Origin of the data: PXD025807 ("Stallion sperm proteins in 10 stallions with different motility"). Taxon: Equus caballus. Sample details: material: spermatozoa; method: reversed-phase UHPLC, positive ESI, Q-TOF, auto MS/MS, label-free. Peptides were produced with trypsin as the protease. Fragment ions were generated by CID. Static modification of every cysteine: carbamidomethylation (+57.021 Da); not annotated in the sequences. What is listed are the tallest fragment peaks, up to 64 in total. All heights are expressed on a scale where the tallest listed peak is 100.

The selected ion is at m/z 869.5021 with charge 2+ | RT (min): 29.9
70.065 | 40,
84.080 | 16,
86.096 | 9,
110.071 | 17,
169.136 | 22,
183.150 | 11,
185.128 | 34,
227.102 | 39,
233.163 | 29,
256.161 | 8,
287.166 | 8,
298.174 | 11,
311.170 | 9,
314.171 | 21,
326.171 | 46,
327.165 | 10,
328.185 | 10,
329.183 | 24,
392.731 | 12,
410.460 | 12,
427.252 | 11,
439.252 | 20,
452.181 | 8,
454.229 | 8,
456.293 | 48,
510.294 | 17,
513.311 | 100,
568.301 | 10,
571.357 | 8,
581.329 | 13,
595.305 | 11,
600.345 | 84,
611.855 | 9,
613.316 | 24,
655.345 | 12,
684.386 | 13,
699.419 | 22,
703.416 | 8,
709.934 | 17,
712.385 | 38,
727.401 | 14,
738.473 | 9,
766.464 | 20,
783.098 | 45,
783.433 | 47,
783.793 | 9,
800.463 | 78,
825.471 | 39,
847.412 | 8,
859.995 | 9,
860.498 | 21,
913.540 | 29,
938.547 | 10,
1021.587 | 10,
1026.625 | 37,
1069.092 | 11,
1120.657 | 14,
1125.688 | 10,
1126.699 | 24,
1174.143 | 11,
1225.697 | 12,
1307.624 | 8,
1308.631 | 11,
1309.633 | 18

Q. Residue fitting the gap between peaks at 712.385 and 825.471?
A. Difference 113.086, in line with leucine or isoleucine (L/I) (residue mass 113.084).

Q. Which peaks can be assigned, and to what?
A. 456.293 -> y4; 513.311 -> y5; 600.345 -> y6; 699.419 -> y7; 800.463 -> y8; 913.540 -> y9; 1026.625 -> y10; 1125.688 -> y11; 185.128 -> b2; 314.171 -> b3; 613.316 -> b6; 712.385 -> b7; 825.471 -> b8; 938.547 -> b9; 1225.697 -> b12; 783.433 -> y8-NH3; 595.305 -> b6-H2O; 1021.587 -> b10-H2O; 1120.657 -> b11-H2O; 684.386 -> a7; 860.498 -> p-H2O++; 328.185 -> int. DLV; 70.065 -> imm. P; 86.096 -> imm. L/I

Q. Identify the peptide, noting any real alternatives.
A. ALEADLVLLTVSGPALR
Probability: 90%

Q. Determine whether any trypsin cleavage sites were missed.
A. No missed sites.

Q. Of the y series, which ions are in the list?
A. y4, y5, y6, y7, y8, y9, y10 and y11.

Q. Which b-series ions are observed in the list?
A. b2, b3, b6, b7, b8, b9 and b12.

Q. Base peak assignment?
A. Identity of m/z 513.311: y5 - the last 5 residues (GPALR), charge 1+.